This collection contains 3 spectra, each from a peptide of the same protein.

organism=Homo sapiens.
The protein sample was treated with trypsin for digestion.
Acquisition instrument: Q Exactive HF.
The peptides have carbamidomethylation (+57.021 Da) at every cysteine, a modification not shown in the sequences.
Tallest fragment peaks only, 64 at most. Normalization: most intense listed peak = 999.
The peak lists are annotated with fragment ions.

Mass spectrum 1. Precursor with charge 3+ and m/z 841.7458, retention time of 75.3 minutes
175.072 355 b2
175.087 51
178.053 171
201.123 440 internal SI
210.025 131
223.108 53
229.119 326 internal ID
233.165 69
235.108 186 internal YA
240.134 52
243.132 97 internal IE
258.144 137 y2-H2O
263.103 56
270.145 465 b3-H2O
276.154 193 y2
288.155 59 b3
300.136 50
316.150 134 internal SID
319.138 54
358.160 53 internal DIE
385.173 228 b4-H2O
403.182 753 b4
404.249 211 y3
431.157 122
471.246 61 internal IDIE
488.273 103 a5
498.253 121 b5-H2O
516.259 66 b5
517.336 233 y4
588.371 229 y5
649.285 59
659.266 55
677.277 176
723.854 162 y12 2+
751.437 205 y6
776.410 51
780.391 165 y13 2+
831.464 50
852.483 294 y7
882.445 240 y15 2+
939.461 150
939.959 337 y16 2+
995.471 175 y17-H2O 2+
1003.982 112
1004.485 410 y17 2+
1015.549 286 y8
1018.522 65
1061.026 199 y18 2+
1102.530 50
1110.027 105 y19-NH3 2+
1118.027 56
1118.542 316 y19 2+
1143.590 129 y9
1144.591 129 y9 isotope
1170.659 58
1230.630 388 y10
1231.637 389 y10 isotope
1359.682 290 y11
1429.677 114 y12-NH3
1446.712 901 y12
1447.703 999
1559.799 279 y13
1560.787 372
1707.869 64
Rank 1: SSIDIEN[Deamidated]GFISESQYTYALKEK (98%)

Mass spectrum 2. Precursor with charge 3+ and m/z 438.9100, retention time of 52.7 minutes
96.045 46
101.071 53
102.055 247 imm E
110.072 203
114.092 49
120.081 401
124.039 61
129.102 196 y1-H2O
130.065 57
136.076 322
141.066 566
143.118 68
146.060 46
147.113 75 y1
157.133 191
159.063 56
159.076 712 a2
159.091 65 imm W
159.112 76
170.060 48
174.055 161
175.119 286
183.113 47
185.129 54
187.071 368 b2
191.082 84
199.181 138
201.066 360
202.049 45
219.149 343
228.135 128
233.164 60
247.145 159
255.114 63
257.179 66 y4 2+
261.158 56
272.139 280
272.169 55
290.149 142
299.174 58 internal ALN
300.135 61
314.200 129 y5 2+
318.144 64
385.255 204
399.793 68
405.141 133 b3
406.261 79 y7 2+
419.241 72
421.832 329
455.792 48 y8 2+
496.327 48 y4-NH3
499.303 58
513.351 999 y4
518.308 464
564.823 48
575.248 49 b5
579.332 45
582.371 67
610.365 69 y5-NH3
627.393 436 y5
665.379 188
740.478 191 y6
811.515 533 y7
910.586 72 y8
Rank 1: GEW[Dioxidation]VALNPLRK (90%)

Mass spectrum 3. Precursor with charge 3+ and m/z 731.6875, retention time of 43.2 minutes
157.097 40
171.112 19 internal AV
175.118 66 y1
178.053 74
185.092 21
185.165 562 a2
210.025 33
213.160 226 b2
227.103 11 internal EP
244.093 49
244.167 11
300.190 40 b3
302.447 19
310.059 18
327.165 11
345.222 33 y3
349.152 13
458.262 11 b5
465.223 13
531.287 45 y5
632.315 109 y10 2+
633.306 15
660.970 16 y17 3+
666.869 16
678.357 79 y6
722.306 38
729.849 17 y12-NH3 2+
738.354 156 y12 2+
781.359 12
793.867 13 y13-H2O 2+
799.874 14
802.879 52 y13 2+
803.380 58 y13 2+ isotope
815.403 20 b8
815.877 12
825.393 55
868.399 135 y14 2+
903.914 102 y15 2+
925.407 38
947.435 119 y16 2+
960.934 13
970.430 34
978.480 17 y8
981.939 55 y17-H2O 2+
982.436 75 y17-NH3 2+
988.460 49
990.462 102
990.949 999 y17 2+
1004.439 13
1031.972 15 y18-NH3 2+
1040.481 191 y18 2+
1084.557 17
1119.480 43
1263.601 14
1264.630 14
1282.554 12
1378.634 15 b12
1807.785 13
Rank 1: IVSSAMEPDREYHFGQ[Deamidated]AVR (95%)

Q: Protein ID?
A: Complement factor H (CFH, P08603).

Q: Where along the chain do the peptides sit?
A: GEWVALNPLRK (69-79), IVSSAMEPDREYHFGQAVR (157-175), SSIDIENGFISESQYTYALKEK (451-472).

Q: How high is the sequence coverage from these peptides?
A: 52 of 1231 residues, which is 4%.